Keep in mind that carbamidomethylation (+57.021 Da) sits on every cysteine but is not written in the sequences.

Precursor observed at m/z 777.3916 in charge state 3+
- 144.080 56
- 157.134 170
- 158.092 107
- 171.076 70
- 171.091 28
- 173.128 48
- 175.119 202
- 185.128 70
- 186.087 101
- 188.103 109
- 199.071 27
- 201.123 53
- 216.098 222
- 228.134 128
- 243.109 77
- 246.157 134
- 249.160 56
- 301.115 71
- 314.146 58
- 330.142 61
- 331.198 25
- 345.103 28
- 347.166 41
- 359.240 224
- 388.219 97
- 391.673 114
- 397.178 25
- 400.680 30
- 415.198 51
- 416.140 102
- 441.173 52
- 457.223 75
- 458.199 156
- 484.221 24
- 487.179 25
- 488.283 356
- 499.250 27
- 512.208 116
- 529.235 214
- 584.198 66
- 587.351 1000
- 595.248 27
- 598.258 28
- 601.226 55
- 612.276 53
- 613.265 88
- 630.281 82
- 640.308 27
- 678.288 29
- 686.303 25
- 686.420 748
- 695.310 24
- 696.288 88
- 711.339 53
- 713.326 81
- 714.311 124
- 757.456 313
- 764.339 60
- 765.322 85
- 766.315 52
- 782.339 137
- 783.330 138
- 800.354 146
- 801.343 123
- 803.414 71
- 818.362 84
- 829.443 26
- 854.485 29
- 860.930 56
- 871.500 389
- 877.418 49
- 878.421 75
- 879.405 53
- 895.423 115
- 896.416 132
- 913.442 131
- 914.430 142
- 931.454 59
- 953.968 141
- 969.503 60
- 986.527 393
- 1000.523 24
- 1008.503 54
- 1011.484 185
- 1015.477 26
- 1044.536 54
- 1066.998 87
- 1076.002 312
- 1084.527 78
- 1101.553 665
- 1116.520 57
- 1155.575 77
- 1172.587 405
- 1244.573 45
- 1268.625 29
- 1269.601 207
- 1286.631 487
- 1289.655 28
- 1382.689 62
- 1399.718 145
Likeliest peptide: NTNQATTSILNADDNAVVELAR
Estimated confidence: confident, 99%
Formula: C95H160N30O38
Calculated monoisotopic mass: 2329.1510 Da
Bond coverage: 19 of 21
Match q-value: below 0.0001
Source protein: UDP-N-acetylmuramoylalanine--D-glutamate ligase (murD, Q6MIF8)
Residues: 214-235
Species: Bdellovibrio bacteriovorus
Peak identities: 157.134: internal LA-CO, 158.092: y1-NH3, 173.128: internal SI-CO, 175.119: y1, 185.128: internal LA, 186.087: internal NA, 188.103: a2, 199.071: b2-NH3, 201.123: internal SI, 216.098: b2, 228.134: internal LN, 243.109: internal NQ, 246.157: y2, 301.115: internal NAD, 314.146: internal NQA, 330.142: b3, 345.103: internal DDN, 359.240: y3, 416.140: internal NADD, 441.173: b4-NH3, 458.199: b4, 488.283: y4, 512.208: b5-NH3, 529.235: b5, 587.351: y5, 612.276: b6-H2O, 630.281: b6, 686.420: y6, 713.326: b7-H2O, 714.311: b7-NH3, 757.456: y7, 800.354: b8-H2O, 801.343: b8-NH3, 818.362: b8, 871.500: y8, 913.442: b9-H2O, 931.454: b9, 969.503: y9-NH3, 986.527: y9, 1044.536: b10, 1084.527: y10-NH3, 1101.553: y10, 1172.587: y11, 1268.625: y12-H2O, 1269.601: y12-NH3, 1286.631: y12, 1382.689: y13-NH3, 1399.718: y13

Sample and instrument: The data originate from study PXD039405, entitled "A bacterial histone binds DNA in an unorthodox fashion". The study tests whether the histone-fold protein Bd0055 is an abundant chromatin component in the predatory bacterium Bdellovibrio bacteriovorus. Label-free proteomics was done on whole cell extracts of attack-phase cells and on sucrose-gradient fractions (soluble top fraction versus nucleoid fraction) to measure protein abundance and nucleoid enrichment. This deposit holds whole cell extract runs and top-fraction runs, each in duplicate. Sample details: organism: Bdellovibrio bacteriovorus; material: cells; extract: whole cell extract; method: Q Exactive, HCD, 120 min gradient. Proteins were digested with trypsin. These are HCD spectra.